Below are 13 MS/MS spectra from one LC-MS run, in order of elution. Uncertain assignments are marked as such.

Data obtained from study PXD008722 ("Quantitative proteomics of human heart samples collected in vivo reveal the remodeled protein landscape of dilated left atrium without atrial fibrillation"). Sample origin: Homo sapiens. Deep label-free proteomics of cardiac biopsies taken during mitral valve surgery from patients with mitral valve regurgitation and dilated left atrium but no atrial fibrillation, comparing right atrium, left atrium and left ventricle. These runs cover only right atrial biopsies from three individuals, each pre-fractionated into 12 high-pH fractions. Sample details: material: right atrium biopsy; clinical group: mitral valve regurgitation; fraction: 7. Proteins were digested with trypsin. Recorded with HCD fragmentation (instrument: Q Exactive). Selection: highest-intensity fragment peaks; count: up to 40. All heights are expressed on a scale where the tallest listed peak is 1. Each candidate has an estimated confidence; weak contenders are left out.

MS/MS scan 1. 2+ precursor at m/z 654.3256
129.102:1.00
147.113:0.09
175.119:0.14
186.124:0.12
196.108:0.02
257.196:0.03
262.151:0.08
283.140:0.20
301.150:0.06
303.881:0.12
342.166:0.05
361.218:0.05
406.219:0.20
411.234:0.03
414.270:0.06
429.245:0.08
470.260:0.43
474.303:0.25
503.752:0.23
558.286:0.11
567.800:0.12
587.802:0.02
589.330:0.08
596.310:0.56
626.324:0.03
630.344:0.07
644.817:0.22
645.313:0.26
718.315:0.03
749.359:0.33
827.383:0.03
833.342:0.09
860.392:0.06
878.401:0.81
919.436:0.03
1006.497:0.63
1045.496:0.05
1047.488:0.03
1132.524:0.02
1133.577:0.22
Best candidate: DGKKEC[Carbamidomethyl]DIVSR selected as M+1 (99%)
Modifications: carbamidomethylation on C6
Fragment matches: 175.119 [y1], 262.151 [y2], 361.218 [y3], 474.303 [y4], 589.330 [y5], 749.359 [y6], 878.401 [y7], 1006.497 [y8], 503.752 [y8++], 567.800 [y9++], 596.310 [y10++], 301.150 [b3], 429.245 [b4], 558.286 [b5], 718.315 [b6], 833.342 [b7], 1045.496 [b9], 1132.524 [b10], 860.392 [y7-H2O], 587.802 [y10-NH3++], 283.140 [b3-H2O], 411.234 [b4-H2O], 644.817 [prec-H2O++], 645.313 [prec-NH3++], 186.124 [int GK], 257.196 [int KK]

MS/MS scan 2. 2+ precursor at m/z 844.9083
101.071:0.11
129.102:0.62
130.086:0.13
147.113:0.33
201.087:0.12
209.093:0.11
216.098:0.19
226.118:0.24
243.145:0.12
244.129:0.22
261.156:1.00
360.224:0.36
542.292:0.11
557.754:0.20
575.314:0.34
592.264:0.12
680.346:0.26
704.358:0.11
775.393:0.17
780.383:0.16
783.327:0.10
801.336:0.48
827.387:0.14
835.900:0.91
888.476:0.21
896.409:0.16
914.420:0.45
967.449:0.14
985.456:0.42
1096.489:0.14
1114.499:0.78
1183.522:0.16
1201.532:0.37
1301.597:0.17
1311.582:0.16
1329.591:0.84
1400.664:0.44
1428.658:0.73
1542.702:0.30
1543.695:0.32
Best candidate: EAEERADIAESQVNK (99%)
Modifications: none
Fragment matches: 147.113 [y1], 261.156 [y2], 360.224 [y3], 575.314 [y5], 704.358 [y6], 775.393 [y7], 888.476 [y8], 680.346 [y12++], 780.383 [y14++], 201.087 [b2], 801.336 [b7], 914.420 [b8], 985.456 [b9], 1114.499 [b10], 557.754 [b10++], 1201.532 [b11], 1329.591 [b12], 1428.658 [b13], 1542.702 [b14], 129.102 [y1-H2O], 130.086 [y1-NH3], 243.145 [y2-H2O], 244.129 [y2-NH3], 783.327 [b7-H2O], 896.409 [b8-H2O], 967.449 [b9-H2O], 1096.489 [b10-H2O], 1183.522 [b11-H2O], 592.264 [b11-H2O++], 1311.582 [b12-H2O], 1301.597 [a12], 1400.664 [a13], 835.900 [prec-H2O++], 216.098 [int SQ], 101.071 [imm(Q)], 1543.695 [b14 iso1]

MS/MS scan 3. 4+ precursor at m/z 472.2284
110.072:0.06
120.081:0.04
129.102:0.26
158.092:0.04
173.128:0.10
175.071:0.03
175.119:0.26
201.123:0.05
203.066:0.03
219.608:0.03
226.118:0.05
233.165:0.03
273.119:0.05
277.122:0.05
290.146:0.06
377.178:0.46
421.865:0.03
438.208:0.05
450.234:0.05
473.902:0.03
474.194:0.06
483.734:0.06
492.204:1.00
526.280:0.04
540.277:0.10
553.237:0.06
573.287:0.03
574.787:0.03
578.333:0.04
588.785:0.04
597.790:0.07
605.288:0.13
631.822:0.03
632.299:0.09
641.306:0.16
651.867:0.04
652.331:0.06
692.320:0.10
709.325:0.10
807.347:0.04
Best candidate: DKGHDGVKELDSLN[Deamidated]SDR (98%)
Modifications: deamidation on N14
Fragment matches: 175.119 [y1], 290.146 [y2], 377.178 [y3], 492.204 [y4], 605.288 [y5], 692.320 [y6], 807.347 [y7], 438.208 [b4], 219.608 [b4++], 553.237 [b5], 277.122 [b5++], 709.325 [b7], 483.734 [b9++], 540.277 [b10++], 597.790 [b11++], 641.306 [b12++], 158.092 [y1-NH3], 273.119 [y2-NH3], 474.194 [y4-H2O], 226.118 [b2-H2O], 588.785 [b11-H2O++], 632.299 [b12-H2O++], 173.128 [int SL-CO], 175.071 [int DS-CO], 201.123 [int SL], 203.066 [int DS], 110.072 [imm(H)]

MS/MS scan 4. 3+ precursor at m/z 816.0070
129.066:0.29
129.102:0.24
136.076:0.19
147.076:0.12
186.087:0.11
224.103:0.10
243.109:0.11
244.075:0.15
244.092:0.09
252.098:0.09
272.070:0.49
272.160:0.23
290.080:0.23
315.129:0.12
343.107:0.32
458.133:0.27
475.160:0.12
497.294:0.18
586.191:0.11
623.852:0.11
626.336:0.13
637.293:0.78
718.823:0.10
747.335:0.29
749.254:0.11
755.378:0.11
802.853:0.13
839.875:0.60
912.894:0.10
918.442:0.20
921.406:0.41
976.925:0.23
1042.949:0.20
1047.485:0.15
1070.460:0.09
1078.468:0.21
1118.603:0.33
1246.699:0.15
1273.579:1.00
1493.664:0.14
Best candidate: EC[Carbamidomethyl]ADQYGQGYPEEYEEHRGK selected as M+1 (99%)
Modifications: carbamidomethylation on C2
Fragment matches: 497.294 [y4], 626.336 [y5], 755.378 [y6], 918.442 [y7], 1047.485 [y8], 1273.579 [y10], 637.293 [y10++], 718.823 [y11++], 1493.664 [y12], 747.335 [y12++], 839.875 [y14++], 921.406 [y15++], 1042.949 [y17++], 1078.468 [y18++], 290.080 [b2], 129.102 [y1-H2O], 802.853 [y13-NH3++], 912.894 [y15-NH3++], 976.925 [y16-NH3++], 272.070 [b2-H2O], 343.107 [b3-H2O], 458.133 [b4-H2O], 586.191 [b5-H2O], 749.254 [b6-H2O], 186.087 [int GQ], 243.109 [int GQG], 244.092 [int DQ], 315.129 [int ADQ], 475.160 [int C[Carbamidomethyl]ADQ], 136.076 [imm(Y)]

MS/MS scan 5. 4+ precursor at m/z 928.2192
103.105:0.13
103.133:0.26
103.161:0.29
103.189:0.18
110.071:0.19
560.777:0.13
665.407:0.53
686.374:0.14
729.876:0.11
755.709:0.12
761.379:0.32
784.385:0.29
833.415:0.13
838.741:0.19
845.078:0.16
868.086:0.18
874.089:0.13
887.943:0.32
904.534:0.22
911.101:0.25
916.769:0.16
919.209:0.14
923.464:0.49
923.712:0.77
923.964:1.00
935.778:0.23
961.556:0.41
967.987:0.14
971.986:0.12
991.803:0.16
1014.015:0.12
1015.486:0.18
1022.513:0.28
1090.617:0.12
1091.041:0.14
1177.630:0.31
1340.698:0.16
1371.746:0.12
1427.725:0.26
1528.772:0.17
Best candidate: RSRPQASSYSPAVAASSAPATHTSYSEGPAAPAPKPR selected as M+1 (90%)
Modifications: none
Fragment matches: 665.407 [y6], 904.534 [y9], 961.556 [y10], 1177.630 [y12], 1340.698 [y13], 1427.725 [y14], 1528.772 [y15], 833.415 [y16++], 967.987 [y19++], 560.777 [b10++], 729.876 [b14++], 887.943 [b18++], 971.986 [b20++], 1022.513 [b21++], 1091.041 [b22++], 761.379 [b23+++], 916.769 [b27+++], 935.778 [b28+++], 991.803 [b30+++], 1015.486 [b31+++], 923.464 [prec-H2O++++], 923.712 [prec-NH3++++], 110.071 [imm(H)], 923.964 [prec-NH3++++ iso1]

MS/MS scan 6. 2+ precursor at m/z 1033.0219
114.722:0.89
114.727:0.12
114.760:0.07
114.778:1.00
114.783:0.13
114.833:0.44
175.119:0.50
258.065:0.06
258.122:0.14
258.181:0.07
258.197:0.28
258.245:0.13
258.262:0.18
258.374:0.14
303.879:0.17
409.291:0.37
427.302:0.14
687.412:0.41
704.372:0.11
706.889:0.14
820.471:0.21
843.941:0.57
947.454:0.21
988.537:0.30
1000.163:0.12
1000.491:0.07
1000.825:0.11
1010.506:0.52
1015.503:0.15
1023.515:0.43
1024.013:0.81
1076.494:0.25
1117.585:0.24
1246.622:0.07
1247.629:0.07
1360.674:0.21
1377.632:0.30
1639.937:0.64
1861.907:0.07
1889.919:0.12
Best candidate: FTEGLRNEEATEGATAVLR selected as M+1 (90%)
Modifications: none
Fragment matches: 175.119 [y1], 687.412 [y7], 988.537 [y10], 1117.585 [y11], 1246.622 [y12], 1360.674 [y13], 843.941 [y16++], 704.372 [b6], 947.454 [b8], 1076.494 [b9], 1377.632 [b12], 1889.919 [b18], 1023.515 [prec-H2O++], 1024.013 [prec-NH3++], 1247.629 [y12 iso1]

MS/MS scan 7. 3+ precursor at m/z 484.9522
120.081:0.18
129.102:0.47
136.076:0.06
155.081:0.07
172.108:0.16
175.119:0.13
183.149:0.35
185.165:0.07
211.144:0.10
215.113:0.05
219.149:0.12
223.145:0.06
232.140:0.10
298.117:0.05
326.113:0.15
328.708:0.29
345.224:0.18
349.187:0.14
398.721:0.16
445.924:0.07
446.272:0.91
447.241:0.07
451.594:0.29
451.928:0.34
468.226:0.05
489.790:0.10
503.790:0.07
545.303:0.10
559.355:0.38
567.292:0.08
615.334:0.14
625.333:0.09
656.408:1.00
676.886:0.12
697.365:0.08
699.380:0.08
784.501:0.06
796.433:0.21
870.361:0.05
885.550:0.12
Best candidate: VLC[Carbamidomethyl]TPPPKIKNGK selected as M+1 (45%) or other (55%)
Fragment matches: 446.272 [y4], 559.355 [y5], 784.501 [y7], 676.886 [y12++], 451.594 [y12+++], 503.790 [b9++], 129.102 [y1-H2O], 185.165 [a2], 451.928 [y12+++ iso1]

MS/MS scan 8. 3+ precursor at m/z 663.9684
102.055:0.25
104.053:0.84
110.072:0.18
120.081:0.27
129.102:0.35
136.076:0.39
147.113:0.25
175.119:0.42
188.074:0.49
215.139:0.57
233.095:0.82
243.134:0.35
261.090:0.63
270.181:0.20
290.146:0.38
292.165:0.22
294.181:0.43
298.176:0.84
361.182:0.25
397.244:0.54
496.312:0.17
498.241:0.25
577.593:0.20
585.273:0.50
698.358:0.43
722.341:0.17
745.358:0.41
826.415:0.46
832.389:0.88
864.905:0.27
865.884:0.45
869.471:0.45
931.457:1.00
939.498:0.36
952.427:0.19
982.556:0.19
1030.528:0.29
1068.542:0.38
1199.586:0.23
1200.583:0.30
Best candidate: MEGDLNEM[Oxidation]EIQLGHSNR selected as M+1 (50%) or other (50%)
Fragment matches: 175.119 [y1], 1200.583 [y10], 722.341 [y12++], 864.905 [y15++], 261.090 [b2], 233.095 [a2], 102.055 [imm(E)], 104.053 [imm(M)], 110.072 [imm(H)]

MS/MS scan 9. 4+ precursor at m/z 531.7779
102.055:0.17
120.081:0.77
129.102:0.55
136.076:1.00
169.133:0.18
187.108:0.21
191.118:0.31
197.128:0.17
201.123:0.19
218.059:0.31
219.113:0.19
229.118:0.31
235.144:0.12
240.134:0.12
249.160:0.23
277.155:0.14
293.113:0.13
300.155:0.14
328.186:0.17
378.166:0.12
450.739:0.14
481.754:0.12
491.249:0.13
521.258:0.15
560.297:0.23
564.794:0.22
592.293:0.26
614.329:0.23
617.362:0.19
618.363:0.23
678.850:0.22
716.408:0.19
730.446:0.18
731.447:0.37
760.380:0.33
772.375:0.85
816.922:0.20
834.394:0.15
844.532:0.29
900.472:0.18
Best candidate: IDVYLYEVDIKPDKC[Carbamidomethyl]PR selected as M+1 (99%)
Modifications: carbamidomethylation on C15
Fragment matches: 560.297 [y4], 772.375 [y6], 900.472 [y7], 450.739 [y7++], 564.794 [y9++], 614.329 [y10++], 678.850 [y11++], 760.380 [y12++], 816.922 [y13++], 229.118 [b2], 328.186 [b3], 491.249 [b4], 201.123 [a2], 249.160 [int YL-CO], 277.155 [int YL], 293.113 [int YE], 378.166 [int DVY], 102.055 [imm(E)], 136.076 [imm(Y)]

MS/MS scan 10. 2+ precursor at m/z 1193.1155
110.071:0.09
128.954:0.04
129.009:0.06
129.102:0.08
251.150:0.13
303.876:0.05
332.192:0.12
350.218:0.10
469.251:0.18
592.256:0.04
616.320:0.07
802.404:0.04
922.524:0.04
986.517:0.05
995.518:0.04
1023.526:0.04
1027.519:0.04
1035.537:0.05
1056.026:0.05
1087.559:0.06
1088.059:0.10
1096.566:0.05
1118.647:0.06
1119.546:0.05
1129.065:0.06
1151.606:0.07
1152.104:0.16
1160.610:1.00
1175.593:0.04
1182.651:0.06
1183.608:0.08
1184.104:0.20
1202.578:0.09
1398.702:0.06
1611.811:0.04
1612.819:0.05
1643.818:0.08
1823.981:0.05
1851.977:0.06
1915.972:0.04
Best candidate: LHVM[Oxidation]YIGRPVPAMTWFHGQK selected as M+1 (99%)
Modifications: oxidation on M4
Fragment matches: 332.192 [y3], 469.251 [y4], 616.320 [y5], 802.404 [y6], 1202.578 [y10], 1398.702 [y12], 1611.811 [y14], 251.150 [b2], 350.218 [b3], 986.517 [b8], 1182.651 [b10], 1915.972 [b16], 1119.546 [b19++], 129.102 [y1-H2O], 922.524 [b8-CH4SO], 1118.647 [b10-CH4SO], 1851.977 [b16-CH4SO], 1160.610 [prec-CH4SO++], 1183.608 [prec-H2O++], 1184.104 [prec-NH3++], 110.071 [imm(H)], 1612.819 [y14 iso1]

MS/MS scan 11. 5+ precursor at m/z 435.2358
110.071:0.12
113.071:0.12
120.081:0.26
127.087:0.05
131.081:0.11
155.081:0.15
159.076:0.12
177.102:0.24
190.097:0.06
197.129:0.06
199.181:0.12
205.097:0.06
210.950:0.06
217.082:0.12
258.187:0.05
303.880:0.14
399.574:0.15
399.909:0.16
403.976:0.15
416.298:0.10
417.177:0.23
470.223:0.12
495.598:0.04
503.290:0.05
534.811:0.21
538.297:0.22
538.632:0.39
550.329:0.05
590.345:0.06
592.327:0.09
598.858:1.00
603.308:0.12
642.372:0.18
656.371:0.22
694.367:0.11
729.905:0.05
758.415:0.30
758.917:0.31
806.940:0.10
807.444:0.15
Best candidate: GTITDAPGFDPLRDAEVLRK selected as M+1 (90%)
Modifications: none
Fragment matches: 416.298 [y3], 258.187 [y4++], 550.329 [y9++], 598.858 [y10++], 399.574 [y10+++], 656.371 [y11++], 729.905 [y12++], 758.415 [y13++], 806.940 [y14++], 538.297 [y14+++], 159.076 [b2], 590.345 [y10-NH3++], 470.223 [b5-H2O], 131.081 [a2], 127.087 [int PG-CO], 155.081 [int PG], 177.102 [int GF-CO], 205.097 [int GF], 217.082 [int TD], 417.177 [int PGFD], 120.081 [imm(F)], 399.909 [y10+++ iso1], 538.632 [y14+++ iso1], 758.917 [y13++ iso1], 807.444 [y14++ iso1]

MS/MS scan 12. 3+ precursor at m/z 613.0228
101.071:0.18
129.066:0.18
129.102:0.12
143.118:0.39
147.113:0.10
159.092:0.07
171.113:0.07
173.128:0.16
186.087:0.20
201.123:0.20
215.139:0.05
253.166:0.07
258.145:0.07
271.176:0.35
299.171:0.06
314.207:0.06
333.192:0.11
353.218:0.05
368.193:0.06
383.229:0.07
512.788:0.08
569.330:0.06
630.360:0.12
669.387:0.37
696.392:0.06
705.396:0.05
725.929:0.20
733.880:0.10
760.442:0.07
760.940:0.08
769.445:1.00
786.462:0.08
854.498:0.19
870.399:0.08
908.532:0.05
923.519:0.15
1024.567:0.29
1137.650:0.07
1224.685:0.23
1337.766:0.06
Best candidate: GAGISLLSITHRPSLWK selected as M+1 (99%)
Modifications: none
Fragment matches: 147.113 [y1], 333.192 [y2], 630.360 [y5], 786.462 [y6], 923.519 [y7], 1024.567 [y8], 512.788 [y8++], 1137.650 [y9], 569.330 [y9++], 1224.685 [y10], 1337.766 [y11], 669.387 [y11++], 725.929 [y12++], 769.445 [y13++], 854.498 [y15++], 129.066 [b2], 186.087 [b3], 299.171 [b4], 129.102 [y1-H2O], 760.442 [y13-H2O++], 368.193 [b5-H2O], 101.071 [a2], 271.176 [a4], 143.118 [int GI-CO], 171.113 [int GI], 173.128 [int IS-CO], 201.123 [int IS], 215.139 [int IT], 258.145 [int GIS], 314.207 [int ISL], 159.092 [imm(W)], 760.940 [y13-H2O++ iso1]

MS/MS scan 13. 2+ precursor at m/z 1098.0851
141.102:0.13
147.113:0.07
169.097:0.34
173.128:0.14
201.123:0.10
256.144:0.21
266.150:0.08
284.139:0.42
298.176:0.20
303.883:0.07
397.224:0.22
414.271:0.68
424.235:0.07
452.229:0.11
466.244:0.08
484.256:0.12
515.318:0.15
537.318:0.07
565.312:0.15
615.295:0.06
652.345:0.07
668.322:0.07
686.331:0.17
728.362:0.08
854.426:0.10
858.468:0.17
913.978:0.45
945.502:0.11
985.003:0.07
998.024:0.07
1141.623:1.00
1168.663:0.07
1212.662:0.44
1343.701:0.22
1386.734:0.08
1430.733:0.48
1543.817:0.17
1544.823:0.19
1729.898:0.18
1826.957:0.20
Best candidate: SLPAPWLSM[Oxidation]APVS[Formyl]WITPGLK (60%) or SLPAPWLS[Formyl]M[Oxidation]APVSWITPGLK (25%) or other (15%)
Same sequence; the site is what is uncertain.
Fragment matches for the first candidate: 147.113 [y1], 414.271 [y4], 515.318 [y5], 1343.701 [y12], 1430.733 [y13], 1543.817 [y14], 1729.898 [y15], 1826.957 [y16], 913.978 [y16++], 998.024 [y18++], 201.123 [b2], 298.176 [b3], 652.345 [b6], 173.128 [a2], 141.102 [int PA-CO], 169.097 [int PA], 256.144 [int PW-CO], 266.150 [int PAP], 284.139 [int PW], 397.224 [int PWL], 452.229 [int PAPW], 484.256 [int PWLS], 565.312 [int PAPWL], 1544.823 [y14 iso1]